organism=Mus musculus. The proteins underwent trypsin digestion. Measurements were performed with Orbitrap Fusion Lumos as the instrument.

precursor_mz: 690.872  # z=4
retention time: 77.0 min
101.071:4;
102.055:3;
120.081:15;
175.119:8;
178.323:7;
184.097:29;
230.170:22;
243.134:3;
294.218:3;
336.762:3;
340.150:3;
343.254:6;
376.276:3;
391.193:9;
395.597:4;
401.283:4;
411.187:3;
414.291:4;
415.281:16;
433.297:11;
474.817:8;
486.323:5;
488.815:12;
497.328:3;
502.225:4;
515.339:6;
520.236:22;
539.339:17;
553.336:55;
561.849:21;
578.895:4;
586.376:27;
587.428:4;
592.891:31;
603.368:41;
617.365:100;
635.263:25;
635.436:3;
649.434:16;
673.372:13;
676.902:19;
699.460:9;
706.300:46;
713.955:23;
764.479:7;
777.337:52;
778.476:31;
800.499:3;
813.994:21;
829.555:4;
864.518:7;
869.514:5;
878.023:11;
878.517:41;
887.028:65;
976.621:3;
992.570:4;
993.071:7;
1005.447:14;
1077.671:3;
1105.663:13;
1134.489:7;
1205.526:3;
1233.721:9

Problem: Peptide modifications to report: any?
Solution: Yes, the peptide is modified: a TMT 6/10/11-plex tag on the N-terminus, a TMT 6/10/11-plex tag on K7 and succinylation on K13.

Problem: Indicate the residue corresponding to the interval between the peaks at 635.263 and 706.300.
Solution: The residue mass of alanine (A) is 71.037, which matches the gap of 71.037.

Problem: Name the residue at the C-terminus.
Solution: R, arginine.

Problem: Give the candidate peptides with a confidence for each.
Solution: {"[TMT6plex]-LATALQK[TMT6plex]LEEAEK[Succinyl]AADESER": "90%"}

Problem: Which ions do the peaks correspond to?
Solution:
- 101.071: imm. Q
- 102.055: imm. E
- 175.119: y1
- 230.170: whole tag
- 243.134: int(LE)
- 343.254: b1
- 391.193: y3
- 414.291: b2
- 486.323: int(QK[TMT6plex])
- 497.328: b3-H2O
- 502.225: y4-H2O
- 515.339: b3
- 520.236: y4
- 586.376: b4
- 592.891: b7++
- 635.263: y5
- 649.434: b8++
- 699.460: b5
- 706.300: y6
- 713.955: b9++
- 777.337: y7
- 778.476: b10++
- 813.994: b11++
- 869.514: b12-H2O++
- 878.517: b12++
- 992.570: b13++
- 993.071: b13++ isotope
- 1005.447: y8
- 1134.489: y9
- 1205.526: y10

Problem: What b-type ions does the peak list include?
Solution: b1, b2, b3, b4, b5, b7, b8, b9, b10, b11, b12 and b13.

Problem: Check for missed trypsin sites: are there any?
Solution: Missed sites: 1, after K7.

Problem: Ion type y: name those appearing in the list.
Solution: y1, y3, y4, y5, y6, y7, y8, y9 and y10.

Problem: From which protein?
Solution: Tropomyosin beta chain (Tpm2, P58774), residues 106 to 125; it is shared, with other genes numbering 3.